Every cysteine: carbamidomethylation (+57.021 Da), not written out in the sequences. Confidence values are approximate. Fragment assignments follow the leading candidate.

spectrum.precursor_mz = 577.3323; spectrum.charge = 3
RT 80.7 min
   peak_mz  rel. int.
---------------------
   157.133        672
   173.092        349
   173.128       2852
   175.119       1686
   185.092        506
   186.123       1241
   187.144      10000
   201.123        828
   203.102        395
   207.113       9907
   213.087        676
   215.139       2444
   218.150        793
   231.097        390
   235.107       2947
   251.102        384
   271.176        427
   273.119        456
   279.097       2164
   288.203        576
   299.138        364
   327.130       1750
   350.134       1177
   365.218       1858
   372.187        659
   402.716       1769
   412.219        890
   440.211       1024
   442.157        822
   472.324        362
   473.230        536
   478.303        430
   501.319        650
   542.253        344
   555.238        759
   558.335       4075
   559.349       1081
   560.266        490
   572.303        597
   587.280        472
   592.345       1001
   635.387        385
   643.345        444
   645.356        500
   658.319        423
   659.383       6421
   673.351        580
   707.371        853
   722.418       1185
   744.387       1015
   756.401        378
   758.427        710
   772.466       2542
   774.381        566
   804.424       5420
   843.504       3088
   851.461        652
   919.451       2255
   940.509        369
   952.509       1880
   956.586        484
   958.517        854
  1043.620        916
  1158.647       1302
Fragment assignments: y1 = 175.119, a2 = 187.144, b2 = 215.139, y2-17 = 271.176, internal TGN = 273.119, y2 = 288.203, internal AGKD = 372.187, y4 = 501.319, y5 = 558.335, y6 = 659.383, y15^2 = 758.427, y7 = 772.466, y8 = 843.504, b10-18 = 940.509, y9 = 956.586, b10 = 958.517, y10 = 1043.620, y11 = 1158.647
Leading candidate: TITAGKDSIAITGNVLR [firm, 99%]
Mods: none
Theoretical neutral mass: 1728.9734 Da
Error: +1.0 ppm
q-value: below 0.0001
Protein: Isocitrate dehydrogenase [NADP] (icd, Q5LKR6)
Residues: 530-546
Observed mass: 1728.975 Da

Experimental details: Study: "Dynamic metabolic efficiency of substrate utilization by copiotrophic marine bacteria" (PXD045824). Species listed for the study: Alteromonas macleodii and Ruegeria pomeroyi DSS-3. Sample conditions: strain: DSS-3; material: cells; medium: acetate. Cleaved with trypsin. What were the spectra measured on? Orbitrap Fusion.